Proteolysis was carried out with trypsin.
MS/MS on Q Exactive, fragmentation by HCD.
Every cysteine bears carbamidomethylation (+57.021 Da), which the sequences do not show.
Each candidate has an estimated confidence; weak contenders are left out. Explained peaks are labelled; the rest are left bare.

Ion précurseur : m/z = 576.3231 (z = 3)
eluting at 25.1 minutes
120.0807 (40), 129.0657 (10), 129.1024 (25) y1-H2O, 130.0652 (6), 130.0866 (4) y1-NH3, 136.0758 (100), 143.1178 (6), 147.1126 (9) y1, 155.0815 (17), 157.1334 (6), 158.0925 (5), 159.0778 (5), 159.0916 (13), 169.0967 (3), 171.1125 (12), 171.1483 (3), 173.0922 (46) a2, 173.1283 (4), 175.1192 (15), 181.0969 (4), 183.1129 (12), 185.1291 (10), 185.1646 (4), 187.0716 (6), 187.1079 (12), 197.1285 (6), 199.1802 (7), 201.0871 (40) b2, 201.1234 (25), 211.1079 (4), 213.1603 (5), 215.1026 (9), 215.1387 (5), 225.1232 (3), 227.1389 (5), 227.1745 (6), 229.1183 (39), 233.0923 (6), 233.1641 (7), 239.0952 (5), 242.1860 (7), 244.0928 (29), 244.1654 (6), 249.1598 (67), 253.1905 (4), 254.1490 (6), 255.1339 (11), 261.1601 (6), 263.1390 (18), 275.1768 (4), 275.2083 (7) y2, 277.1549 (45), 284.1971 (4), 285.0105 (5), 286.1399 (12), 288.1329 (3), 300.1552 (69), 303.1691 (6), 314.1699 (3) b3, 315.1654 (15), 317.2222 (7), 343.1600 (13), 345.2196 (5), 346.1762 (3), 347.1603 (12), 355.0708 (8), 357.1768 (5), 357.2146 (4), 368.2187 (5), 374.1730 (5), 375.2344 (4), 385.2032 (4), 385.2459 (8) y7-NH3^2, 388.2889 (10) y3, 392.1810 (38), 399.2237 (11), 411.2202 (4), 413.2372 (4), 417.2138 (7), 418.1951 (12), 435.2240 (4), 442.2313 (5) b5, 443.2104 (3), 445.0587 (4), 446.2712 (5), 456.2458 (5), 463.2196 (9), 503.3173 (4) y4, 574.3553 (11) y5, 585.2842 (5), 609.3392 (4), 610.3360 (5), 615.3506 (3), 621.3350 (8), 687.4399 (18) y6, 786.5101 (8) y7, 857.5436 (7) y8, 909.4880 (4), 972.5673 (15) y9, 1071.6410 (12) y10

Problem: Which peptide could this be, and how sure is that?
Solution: AEIGADVVDAVLADLKK
Reliability: confident, 99%

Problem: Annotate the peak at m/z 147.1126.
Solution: For m/z 147.1126, the assignment is y1: the last residue (K), charge 1+.